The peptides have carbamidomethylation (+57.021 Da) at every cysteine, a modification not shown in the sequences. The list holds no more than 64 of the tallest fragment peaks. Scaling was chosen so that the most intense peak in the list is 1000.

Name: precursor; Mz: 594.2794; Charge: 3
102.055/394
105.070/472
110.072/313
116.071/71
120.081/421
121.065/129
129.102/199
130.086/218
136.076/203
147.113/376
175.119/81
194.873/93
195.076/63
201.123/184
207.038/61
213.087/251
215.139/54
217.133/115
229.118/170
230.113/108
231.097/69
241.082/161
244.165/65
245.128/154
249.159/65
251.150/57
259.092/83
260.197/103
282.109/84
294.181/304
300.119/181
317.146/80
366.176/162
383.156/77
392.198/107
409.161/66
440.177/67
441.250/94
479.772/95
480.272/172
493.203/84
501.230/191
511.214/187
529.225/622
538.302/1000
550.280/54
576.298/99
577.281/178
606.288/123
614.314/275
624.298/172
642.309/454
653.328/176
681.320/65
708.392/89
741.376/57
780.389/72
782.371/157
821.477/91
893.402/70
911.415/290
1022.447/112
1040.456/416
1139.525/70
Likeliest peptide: PDSTGALVEEEDPFFK, firm, 99%
Modified residues: none | Chemical formula: C80H117N17O29 | Intensity explained: 72% | Bonds covered: 12 of 15 | Protein match: Pigment epithelium-derived factor (SERPINF1, P36955) | Residues: 33-48 | Protein's organism: Homo sapiens | Observed mass: 1779.816 Da | Order taken from the database: P1-D2, T4-A6
Fragment ions:
102.055/394 <imm. E>
105.070/472 <n/a>
110.072/313 <n/a>
116.071/71 <n/a>
120.081/421 <imm. F>
121.065/129 <n/a>
129.102/199 <y1-H2O+>
130.086/218 <y1-NH3+>
136.076/203 <n/a>
147.113/376 <y1+>
175.119/81 <n/a>
194.873/93 <n/a>
195.076/63 <b2-H2O+>
201.123/184 <internal-VE-CO>
207.038/61 <n/a>
213.087/251 <b2+>
215.139/54 <n/a>
217.133/115 <internal-PF-CO>
229.118/170 <internal-VE>
230.113/108 <internal-TGA>
231.097/69 <internal-EE-CO>
241.082/161 <internal-EE-H2O>
244.165/65 <n/a>
245.128/154 <internal-PF>
249.159/65 <n/a>
251.150/57 <n/a>
259.092/83 <internal-EE>
260.197/103 <n/a>
282.109/84 <b3-H2O+>
294.181/304 <y2+>
300.119/181 <b3+>
317.146/80 <internal-STGA>
366.176/162 <n/a>
383.156/77 <b4-H2O+>
392.198/107 <internal-PFF>
409.161/66 <n/a>
440.177/67 <b5-H2O+>
441.250/94 <y3+>
479.772/95 <n/a>
480.272/172 <n/a>
493.203/84 <n/a>
501.230/191 <a6+>
511.214/187 <b6-H2O+>
529.225/622 <b6+>
538.302/1000 <y4+>
550.280/54 <n/a>
576.298/99 <n/a>
577.281/178 <n/a>
606.288/123 <n/a>
614.314/275 <a7+>
624.298/172 <b7-H2O+>
642.309/454 <b7+>
653.328/176 <y5+>
681.320/65 <n/a>
708.392/89 <n/a>
741.376/57 <b8+>
780.389/72 <n/a>
782.371/157 <y6+>
821.477/91 <n/a>
893.402/70 <y7-H2O+>
911.415/290 <y7+>
1022.447/112 <y8-H2O+>
1040.456/416 <y8+>
1139.525/70 <y9+>

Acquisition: The origin of the sample is Homo sapiens. Sample details: extract: depleted plasma, basic reversed-phase peptide fraction; fraction: 3. MS2 fragmentation method: HCD.